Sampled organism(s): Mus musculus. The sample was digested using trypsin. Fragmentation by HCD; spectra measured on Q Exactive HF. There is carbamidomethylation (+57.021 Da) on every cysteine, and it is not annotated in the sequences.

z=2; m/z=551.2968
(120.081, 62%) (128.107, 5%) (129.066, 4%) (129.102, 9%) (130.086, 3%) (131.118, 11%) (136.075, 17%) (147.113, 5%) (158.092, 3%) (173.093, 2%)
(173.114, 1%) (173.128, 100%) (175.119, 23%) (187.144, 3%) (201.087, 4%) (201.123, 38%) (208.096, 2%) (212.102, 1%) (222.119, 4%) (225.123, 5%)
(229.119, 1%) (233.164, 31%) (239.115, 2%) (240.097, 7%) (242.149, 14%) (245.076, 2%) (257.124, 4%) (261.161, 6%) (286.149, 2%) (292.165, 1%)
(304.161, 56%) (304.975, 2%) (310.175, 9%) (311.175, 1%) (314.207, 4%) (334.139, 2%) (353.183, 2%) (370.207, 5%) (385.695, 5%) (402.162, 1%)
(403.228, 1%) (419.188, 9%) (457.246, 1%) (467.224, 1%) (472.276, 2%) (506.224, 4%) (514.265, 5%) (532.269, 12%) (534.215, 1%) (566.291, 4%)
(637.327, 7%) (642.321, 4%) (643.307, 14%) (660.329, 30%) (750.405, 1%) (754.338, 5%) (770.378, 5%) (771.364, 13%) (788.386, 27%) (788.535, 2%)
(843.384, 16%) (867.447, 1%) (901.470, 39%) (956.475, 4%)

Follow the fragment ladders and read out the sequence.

The neutral mass calculated from the precursor m/z 551.2968 and charge 2+ is 1100.579 Da.

y series, C-terminal residue first, counted from water plus a proton (19.018):
y1 175.119: +156.101 = R
y2 304.161: +129.042 = E
y3 419.188: +115.027 = D
y4 532.269: +113.081 = L/I
y5 660.329: +128.060 = Q
y6 788.386: +128.057 = Q
y7 901.470: +113.084 = L/I
The whole peptide (MH+) lies 200.12 above the last y ion, matching a gap (could be L/I + S, or T + V, in either order)

From the N-terminus, the b series, with one proton (1.007) as its origin:
b2 201.123: +200.116 = a gap (could be L/I + S, or T + V, in either order)
b3 314.207: +113.084 = L/I

Sequence with mass gaps: <200.116>LQQLDER. L stands for leucine or isoleucine, which have the same mass.

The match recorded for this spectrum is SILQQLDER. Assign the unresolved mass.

SI accounts for the 200.116 gap (calc. 200.116).
Calculated mass 1100.583 Da; observed 1100.579 Da.

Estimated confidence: 0.99
Peak assignments:
y_1-17: 158.092
a_2: 173.128
y_1: 175.119
b_2: 201.123
internal LD: 229.119
internal LQ: 242.149
internal DE: 245.076
internal QQ: 257.124
y_2-18: 286.149
y_2: 304.161
b_3: 314.207
internal LQQ: 370.207
y_6-18^2: 385.695
y_3-17: 402.162
y_3: 419.188
y_4-18: 514.265
y_4: 532.269
y_5-18: 642.321
y_5-17: 643.307
y_5: 660.329
y_6-18: 770.378
y_6-17: 771.364
y_6: 788.386
y_7: 901.470